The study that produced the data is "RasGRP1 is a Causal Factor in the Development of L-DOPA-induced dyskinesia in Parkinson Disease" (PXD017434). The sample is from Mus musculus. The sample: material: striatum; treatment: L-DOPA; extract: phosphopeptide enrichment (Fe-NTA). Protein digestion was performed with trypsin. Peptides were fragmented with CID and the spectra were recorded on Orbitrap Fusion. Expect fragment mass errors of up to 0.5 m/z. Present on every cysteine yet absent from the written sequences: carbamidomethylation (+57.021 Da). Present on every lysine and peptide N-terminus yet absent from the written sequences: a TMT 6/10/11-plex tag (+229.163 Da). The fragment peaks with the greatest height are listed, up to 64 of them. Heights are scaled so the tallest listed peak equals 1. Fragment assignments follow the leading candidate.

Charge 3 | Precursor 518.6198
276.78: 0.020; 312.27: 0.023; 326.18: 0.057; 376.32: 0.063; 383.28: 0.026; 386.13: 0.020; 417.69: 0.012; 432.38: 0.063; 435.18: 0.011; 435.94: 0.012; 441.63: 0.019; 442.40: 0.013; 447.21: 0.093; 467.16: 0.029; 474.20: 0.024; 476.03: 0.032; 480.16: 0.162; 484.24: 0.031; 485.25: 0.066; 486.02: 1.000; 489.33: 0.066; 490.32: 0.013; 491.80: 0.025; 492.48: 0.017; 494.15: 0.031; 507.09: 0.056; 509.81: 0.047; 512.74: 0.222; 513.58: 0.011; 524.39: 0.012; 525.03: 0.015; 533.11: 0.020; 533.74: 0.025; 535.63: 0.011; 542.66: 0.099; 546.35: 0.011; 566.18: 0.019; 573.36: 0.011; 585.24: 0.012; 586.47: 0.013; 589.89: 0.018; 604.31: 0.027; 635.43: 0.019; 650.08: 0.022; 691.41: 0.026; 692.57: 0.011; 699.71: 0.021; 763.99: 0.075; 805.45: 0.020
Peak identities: 326.18 (b(4)-H3PO4++), 376.32 (y(1)), 383.28 (b(5)-H3PO4++), 432.38 (b(5)++), 484.24 (b(7)-H3PO4++), 486.02 (precursor-H3PO4+++), 489.33 (y(2)), 490.32 (y(2) isotope), 512.74 (precursor-H2O+++), 604.31 (y(3)), 691.41 (y(4)), 692.57 (y(4) isotope), 805.45 (y(5))
Ranked matches:
  RPS(ph)VNSDLK: 99%
Mods: phosphorylation on S3
Molecular formula: C58[13C]8H115N16[15N]2O22P
Monoisotopic mass: 1552.8380 Da
Precursor error: -0.3 ppm
Intensity explained: 59%
Backbone bonds with an ion: 5 of 8
Source protein: GTP-binding protein Rhes (Rasd2, P63032)
Location: 237-245
Protein's organism: Mus musculus
Order not shown by the fragments: R1-V4